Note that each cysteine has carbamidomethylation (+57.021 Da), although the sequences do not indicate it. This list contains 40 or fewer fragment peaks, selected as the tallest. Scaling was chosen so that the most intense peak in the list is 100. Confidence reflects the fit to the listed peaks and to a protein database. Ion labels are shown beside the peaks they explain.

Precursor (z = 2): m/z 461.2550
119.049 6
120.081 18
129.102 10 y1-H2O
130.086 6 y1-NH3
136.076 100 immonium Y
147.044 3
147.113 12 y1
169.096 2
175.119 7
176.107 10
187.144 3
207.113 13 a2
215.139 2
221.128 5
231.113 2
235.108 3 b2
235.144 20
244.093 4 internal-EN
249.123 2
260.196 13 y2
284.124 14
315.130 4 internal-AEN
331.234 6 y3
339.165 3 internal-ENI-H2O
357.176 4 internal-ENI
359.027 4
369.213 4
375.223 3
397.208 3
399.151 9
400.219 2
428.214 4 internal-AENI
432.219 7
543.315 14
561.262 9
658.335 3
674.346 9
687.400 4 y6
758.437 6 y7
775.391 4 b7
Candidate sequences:
- YAENIALK 0.99
Modified residues: none
Molecular formula: C42H68N10O13
Monoisotopic mass: 920.4967 Da
Precursor error: -1.4 ppm
Cleavages seen: 5 of 7
Residues the ladder does not order: E3-I5

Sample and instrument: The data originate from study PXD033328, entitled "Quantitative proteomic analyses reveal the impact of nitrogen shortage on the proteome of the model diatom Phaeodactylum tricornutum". Taxonomy: Phaeodactylum tricornutum. Recorded for this sample: strain: Pt1 CCMP2561; material: cells; time: 7 days. Digestion: trypsin. Mass spectrometer: Q Exactive HF. Fragmentation method: HCD.